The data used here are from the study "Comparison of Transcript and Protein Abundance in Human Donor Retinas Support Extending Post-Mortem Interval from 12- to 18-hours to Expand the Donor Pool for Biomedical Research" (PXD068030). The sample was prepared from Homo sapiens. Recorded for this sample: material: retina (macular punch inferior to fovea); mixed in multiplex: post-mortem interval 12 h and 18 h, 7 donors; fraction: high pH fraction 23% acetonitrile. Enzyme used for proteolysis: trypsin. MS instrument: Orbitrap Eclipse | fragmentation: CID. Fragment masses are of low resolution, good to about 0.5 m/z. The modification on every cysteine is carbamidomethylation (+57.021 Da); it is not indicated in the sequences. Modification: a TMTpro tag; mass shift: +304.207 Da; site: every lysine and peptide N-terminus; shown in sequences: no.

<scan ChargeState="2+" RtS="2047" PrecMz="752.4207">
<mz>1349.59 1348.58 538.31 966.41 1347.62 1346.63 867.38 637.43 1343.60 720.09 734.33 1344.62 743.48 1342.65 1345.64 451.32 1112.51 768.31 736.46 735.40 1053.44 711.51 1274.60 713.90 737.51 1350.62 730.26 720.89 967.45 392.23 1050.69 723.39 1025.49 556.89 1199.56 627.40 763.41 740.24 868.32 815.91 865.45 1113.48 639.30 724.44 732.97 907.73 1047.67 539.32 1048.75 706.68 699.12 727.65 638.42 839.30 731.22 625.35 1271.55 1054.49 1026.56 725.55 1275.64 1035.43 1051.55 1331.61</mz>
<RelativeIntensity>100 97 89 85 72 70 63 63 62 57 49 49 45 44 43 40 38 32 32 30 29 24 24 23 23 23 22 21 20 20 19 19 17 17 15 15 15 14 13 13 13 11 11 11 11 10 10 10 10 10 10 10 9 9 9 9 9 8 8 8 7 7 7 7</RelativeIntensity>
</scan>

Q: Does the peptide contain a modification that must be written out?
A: No, none.

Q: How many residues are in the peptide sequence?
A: 8 residues.

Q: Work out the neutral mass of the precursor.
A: From (m/z − 1.00728) × 2 we get 1502.827 Da.

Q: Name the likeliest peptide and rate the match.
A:
#1 SSCEVVSK (0.99)

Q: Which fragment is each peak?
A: 451.32 -> y(1) +K; 538.31 -> y(2) +S; 637.43 -> y(3) +V; 736.46 -> y(4) +V; 865.45 -> y(5) +E; 1025.49 -> y(6) +C; 1112.51 -> y(7) +S; 556.89 -> y(7) 2+; 392.23 -> b(1) +S; 639.30 -> b(3) +SC; 768.31 -> b(4) +E; 867.38 -> b(5) +V; 966.41 -> b(6) +V; 1053.44 -> b(7) +S; 1035.43 -> b(7)-H2O; 743.48 -> p-H2O 2+; 539.32 -> y(2) isotope; 638.42 -> y(3) isotope; 868.32 -> b(5) isotope; 967.45 -> b(6) isotope; 1026.56 -> y(6) isotope; 1054.49 -> b(7) isotope; 1113.48 -> y(7) isotope